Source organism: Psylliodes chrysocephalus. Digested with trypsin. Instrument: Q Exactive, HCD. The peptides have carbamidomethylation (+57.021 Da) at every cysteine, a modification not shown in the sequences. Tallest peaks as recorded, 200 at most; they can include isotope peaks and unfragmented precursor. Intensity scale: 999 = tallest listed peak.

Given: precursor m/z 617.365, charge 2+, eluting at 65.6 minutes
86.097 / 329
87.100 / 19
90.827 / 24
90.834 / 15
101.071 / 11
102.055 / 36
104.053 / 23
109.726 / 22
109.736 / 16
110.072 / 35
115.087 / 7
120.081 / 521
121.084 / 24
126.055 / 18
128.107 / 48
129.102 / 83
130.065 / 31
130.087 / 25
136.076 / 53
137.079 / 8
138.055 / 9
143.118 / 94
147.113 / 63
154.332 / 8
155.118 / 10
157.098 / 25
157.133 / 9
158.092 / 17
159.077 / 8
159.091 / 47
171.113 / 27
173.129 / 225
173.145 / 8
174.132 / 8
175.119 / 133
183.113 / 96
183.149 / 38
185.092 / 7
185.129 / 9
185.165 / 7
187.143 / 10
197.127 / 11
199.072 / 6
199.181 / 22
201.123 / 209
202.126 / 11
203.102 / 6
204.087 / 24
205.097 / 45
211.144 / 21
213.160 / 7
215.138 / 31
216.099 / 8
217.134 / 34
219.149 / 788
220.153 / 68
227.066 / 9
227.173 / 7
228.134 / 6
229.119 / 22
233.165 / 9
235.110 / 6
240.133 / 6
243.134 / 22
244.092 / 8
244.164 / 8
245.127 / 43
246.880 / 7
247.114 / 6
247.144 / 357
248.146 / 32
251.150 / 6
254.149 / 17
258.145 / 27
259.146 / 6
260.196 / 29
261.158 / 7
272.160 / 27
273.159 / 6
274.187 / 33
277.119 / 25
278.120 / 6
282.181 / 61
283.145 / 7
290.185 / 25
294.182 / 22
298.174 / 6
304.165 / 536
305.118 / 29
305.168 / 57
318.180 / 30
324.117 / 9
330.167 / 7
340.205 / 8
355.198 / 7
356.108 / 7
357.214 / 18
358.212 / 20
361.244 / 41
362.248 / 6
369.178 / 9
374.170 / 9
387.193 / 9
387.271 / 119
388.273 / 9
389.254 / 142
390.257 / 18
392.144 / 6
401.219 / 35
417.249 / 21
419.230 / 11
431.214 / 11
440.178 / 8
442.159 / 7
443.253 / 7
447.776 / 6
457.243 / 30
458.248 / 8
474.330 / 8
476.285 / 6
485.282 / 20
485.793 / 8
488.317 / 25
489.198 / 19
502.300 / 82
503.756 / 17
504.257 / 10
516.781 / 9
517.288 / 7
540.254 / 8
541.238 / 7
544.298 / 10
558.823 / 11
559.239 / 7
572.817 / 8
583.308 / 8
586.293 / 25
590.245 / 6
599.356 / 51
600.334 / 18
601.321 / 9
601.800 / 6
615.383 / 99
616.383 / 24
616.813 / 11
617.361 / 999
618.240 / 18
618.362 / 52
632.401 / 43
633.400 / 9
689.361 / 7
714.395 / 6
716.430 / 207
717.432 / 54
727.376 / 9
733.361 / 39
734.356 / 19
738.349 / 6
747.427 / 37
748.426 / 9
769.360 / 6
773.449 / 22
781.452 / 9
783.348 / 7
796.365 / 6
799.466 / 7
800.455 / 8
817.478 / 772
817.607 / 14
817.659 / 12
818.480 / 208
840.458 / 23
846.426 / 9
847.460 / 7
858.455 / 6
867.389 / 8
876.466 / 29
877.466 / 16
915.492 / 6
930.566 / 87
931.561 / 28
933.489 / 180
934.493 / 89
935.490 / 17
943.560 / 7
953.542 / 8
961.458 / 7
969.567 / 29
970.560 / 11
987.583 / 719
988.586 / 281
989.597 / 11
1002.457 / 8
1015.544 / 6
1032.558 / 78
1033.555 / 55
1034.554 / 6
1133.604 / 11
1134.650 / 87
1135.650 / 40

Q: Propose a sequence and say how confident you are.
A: VFGITTLDIVR
Reliability: 99%

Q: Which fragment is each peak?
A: immonium L/I = 86.10; immonium L/I isotope = 87.10; immonium F = 120.08; immonium F isotope = 121.08; int. GI-CO = 143.12; y1-NH3 = 158.09; int. GI = 171.11; y1 = 175.12; int. TT-H2O = 185.09; int. IV-CO = 185.17; int. IT-CO = 187.14; int. IT-H2O = 197.13; int. LD-CO = 201.12; int. LD-CO isotope = 202.13; int. TT = 203.10; int. FG = 205.10; int. IV = 213.16; int. IT = 215.14; a2 = 219.15; a2 isotope = 220.15; int. LD = 229.12; b2 = 247.14; b2 isotope = 248.15; int. GIT-H2O = 254.15; int. GIT = 272.16; y2 = 274.19; b3 = 304.17; b3 isotope = 305.17; int. FGI = 318.18; int. TLD = 330.17; y3 = 387.27; y3 isotope = 388.27; a4 = 389.25; a4 isotope = 390.26; b4 = 417.25; int. FGIT = 419.23; int. TTLD = 431.21; int. TLDI = 443.25; y4 = 502.30; y10-H2O++ = 558.82; y5 = 615.38; y5 isotope = 616.38; precursor++ = 617.36; y6 = 716.43; y6 isotope = 717.43; y7-H2O = 799.47; y7-NH3 = 800.46; y7 = 817.48; y7 isotope = 818.48; b8 = 847.46; y8 = 930.57; y8 isotope = 931.56; y9-H2O = 969.57; y9 = 987.58; y9 isotope = 988.59; y9 2nd isotope = 989.60; y10 = 1134.65; y10 isotope = 1135.65

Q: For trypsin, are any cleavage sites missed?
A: Zero.

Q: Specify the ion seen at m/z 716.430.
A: m/z: 716.430 | Ion: y6 | Description: the last 6 residues (TLDIVR), charge 1+

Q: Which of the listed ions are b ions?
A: b2, b3, b4 and b8.

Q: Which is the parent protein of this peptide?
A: Malate dehydrogenase, mitochondrial (PSYICH_LOCUS11375, A0A9P0D411), residues 174 to 184.